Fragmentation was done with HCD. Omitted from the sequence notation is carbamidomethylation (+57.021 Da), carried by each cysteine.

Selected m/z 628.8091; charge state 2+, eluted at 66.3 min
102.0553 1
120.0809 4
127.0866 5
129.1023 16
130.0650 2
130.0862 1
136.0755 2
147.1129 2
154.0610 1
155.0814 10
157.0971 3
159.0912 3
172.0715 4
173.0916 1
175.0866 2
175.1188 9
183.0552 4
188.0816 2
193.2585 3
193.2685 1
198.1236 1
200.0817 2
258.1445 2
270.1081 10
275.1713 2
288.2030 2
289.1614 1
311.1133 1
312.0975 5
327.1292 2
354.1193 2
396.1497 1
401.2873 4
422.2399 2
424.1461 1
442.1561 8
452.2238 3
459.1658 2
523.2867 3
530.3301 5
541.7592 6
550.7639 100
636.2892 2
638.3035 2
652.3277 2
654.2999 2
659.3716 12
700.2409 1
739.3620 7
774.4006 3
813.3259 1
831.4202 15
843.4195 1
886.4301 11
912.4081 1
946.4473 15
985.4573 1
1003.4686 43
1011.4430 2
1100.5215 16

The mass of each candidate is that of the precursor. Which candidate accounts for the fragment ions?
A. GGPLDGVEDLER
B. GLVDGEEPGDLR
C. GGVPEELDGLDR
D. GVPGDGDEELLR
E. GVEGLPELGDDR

GVPGDGDEELLR, labeled D. b and y ions with a match: 1 for A, 2 for B, 2 for C, 12 for D and 4 for E.

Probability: 0.99
Peaks accounted for: 102.0553 immonium E; 127.0866 int. PG-CO; 129.1023 a(2); 155.0814 int. PG; 157.0971 b(2); 175.1188 y(1); 270.1081 int. PGD; 288.2030 y(2); 327.1292 int. PGDG; 401.2873 y(3); 442.1561 int. PGDGD; 530.3301 y(4); 541.7592 y(10)-H2O++; 550.7639 y(10)++; 659.3716 y(5); 774.4006 y(6); 831.4202 y(7); 946.4473 y(8); 985.4573 y(9)-H2O; 1003.4686 y(9); 1100.5215 y(10)